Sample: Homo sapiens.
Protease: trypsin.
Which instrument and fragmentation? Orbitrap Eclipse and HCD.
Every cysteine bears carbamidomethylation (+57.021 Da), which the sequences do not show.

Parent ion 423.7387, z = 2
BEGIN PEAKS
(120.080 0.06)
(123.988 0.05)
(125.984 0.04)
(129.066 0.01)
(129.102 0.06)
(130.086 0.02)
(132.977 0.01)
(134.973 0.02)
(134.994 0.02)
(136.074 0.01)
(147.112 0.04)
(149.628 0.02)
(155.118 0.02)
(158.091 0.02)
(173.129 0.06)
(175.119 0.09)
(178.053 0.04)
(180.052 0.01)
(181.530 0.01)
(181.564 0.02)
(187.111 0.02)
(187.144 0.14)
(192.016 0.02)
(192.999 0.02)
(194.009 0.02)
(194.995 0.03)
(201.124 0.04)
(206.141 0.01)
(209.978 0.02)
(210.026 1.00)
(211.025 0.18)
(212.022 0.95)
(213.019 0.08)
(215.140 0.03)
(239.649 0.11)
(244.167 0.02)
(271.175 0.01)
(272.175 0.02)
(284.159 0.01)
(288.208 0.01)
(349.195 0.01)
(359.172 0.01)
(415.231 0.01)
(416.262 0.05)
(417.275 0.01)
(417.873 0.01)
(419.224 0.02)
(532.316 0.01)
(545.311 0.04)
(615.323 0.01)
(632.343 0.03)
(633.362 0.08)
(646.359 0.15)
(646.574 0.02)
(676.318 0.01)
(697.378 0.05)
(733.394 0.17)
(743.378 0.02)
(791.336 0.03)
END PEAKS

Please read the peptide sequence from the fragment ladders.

For the precursor at m/z 423.7387 in charge state 2+, the neutral mass is 845.463 Da.

y series | from C-terminus | start H2O + H+ (19.018):
y1 175.119: +156.101 = R
y2 288.208: +113.089 = L/I
y3 416.262: +128.054 = Q
y4 545.311: +129.049 = E
y5 646.359: +101.048 = T
y6 733.394: +87.035 = S
Difference between MH+ and the last y ion: 113.08 = L/I

The peptide that matches is LSTEQLR, with a calculated mass of 845.461 Da. The ladders do not distinguish L from I.

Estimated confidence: 99%
Explained peaks: {"733.394": "y6", "646.359": "y5", "175.119": "y1", "173.129": "a2", "416.262": "y3", "545.311": "y4", "201.124": "b2", "158.091": "y1-NH3", "284.159": "b3-H2O", "271.175": "y2-NH3", "288.208": "y2", "415.231": "precursor-NH3++"}